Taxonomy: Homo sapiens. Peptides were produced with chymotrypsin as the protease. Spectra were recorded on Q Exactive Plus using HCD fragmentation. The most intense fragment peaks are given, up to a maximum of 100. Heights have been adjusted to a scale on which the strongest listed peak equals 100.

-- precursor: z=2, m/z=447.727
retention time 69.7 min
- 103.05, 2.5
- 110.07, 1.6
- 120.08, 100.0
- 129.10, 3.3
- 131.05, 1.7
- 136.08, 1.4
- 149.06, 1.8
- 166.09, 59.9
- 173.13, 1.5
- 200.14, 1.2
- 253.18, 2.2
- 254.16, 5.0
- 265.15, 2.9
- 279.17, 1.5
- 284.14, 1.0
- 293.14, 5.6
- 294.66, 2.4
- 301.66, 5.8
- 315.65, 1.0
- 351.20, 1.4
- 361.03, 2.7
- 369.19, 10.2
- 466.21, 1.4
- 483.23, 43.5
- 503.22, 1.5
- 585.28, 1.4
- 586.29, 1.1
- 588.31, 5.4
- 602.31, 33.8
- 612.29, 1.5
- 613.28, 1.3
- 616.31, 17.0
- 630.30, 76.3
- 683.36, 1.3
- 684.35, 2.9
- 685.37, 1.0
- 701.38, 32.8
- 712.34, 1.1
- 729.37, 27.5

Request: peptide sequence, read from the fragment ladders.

With a charge of 2+, the precursor at m/z 447.727 amounts to 893.439 Da as a neutral molecule.

b ladder as read from the N-terminus, with a proton (1.007) as the base:
b2 254.16: +253.15 = a gap consistent with P + R
b3 369.19: +115.03 = D
b4 483.23: +114.04 = N
b5 630.30: +147.07 = F
b6 729.37: +99.07 = V
Final b -> MH+ less water: 147.07 = F

These steps get as far as <253.15>DNFVF, leaving the gaps open.

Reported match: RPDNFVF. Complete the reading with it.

253.15 = RP (calculated 253.154)
Whole peptide: calculated 893.440 Da, measured 893.439.

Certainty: very high
Assignments: y1 (166.09), y2 (265.15), b2 (254.16), b3 (369.19), b4 (483.23), b5 (630.30), b5^2 (315.65), b6 (729.37), b4-NH3 (466.21), b5-H2O (612.29), b5-NH3 (613.28), b6-NH3 (712.34), a5 (602.31), a6 (701.38), F immonium (120.08)